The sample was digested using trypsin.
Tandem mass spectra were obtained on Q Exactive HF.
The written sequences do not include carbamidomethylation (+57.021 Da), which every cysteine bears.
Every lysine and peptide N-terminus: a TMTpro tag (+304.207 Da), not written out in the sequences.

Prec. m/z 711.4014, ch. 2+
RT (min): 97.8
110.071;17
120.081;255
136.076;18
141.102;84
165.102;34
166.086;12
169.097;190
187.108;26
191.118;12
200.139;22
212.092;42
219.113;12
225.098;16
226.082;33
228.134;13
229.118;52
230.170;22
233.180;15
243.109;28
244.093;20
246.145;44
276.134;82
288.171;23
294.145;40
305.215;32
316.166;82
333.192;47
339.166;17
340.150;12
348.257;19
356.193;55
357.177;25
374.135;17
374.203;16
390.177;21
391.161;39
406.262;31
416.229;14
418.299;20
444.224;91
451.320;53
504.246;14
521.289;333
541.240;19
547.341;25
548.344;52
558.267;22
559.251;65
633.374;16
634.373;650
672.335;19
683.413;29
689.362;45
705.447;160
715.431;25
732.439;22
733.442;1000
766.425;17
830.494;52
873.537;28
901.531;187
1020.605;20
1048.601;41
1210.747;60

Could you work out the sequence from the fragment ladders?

The neutral mass calculated from the precursor m/z 711.4014 and charge 2+ is 1420.788 Da.

y series, read from the C-terminus, starting from water plus a proton (19.018):
y2 246.145: +227.127 = perhaps A + R, or L/I + N, or Q + V (order unknown)
y3 374.203: +128.058 = Q
y 689.362: +315.159 = unidentified residues
Intact peptide (MH+) less the final y ion: 732.43 = unidentified residues

The b series goes from the N-terminus, and its starting value is a proton (1.007):
b1 406.262: +405.255 = T with the terminal +304.21
b2 521.289: +115.027 = D
b3 634.373: +113.084 = L/I
b4 733.442: +99.069 = V
b5 830.494: +97.052 = P
b6 901.531: +71.037 = A
b7 1048.601: +147.070 = F
MH+ - H2O - last b ion: 355.18 = unidentified residues

From these steps alone: TDLVPAFQ<gap 227.127>. I and L are not distinguished.

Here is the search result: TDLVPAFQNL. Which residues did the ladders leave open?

The gap of 227.127 is NL, calculated 227.127.
The whole peptide comes to 1420.789 Da, against 1420.788 measured.

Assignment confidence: 99%
What each peak is: 733.442 b4, 634.373 b3, 521.289 b2, 120.081 imm(F), 169.097 int(PA), 901.531 b6, 705.447 a4, 444.224 int(PAFQ), 141.102 int(PA-CO), 316.166 int(PAF), 276.134 int(FQ), 356.193 y3-H2O, 830.494 b5, 229.118 y2-NH3, 689.362 y6, 246.145 y2, 1048.601 b7, 305.215 intact tag, 406.262 b1, 873.537 a6, 243.109 int(QN), 357.177 y3-NH3, 715.431 b4-H2O, 558.267 int(PAFQN), 390.177 int(FQN), 1020.605 a7, 672.335 y6-NH3, 374.203 y3, 504.246 y4-NH3, 228.134 y2-H2O, 219.113 int(AF), 191.118 int(AF-CO)